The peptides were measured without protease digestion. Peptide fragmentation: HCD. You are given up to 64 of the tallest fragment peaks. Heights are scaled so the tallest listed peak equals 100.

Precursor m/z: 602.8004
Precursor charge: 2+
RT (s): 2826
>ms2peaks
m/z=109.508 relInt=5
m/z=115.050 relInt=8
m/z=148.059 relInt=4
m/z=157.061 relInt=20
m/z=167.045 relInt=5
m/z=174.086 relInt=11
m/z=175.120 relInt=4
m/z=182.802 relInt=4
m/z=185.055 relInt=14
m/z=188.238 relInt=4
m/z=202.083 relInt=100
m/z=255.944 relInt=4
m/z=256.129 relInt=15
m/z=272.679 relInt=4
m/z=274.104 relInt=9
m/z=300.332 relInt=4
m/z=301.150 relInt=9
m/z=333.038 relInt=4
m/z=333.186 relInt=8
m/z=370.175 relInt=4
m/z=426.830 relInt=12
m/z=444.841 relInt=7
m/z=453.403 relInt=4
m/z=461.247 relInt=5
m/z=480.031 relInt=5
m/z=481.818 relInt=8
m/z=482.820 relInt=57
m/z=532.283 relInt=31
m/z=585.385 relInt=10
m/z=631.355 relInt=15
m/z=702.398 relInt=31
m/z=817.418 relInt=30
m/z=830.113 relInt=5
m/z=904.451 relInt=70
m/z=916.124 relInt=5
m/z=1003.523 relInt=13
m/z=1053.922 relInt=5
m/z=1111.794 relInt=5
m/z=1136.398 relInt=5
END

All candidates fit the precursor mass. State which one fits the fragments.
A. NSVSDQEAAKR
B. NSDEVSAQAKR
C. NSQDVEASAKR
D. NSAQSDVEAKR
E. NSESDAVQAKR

Answer: A
Matched b and y ions per candidate: 7 for A, 3 for B, 3 for C, 3 for D and 3 for E.

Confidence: 99%
Peaks accounted for: 174.086 [a2], 175.120 [y1], 185.055 [b2-NH3], 202.083 [b2], 301.150 [b3], 370.175 [b4-H2O], 702.398 [y6], 817.418 [y7], 904.451 [y8], 1003.523 [y9]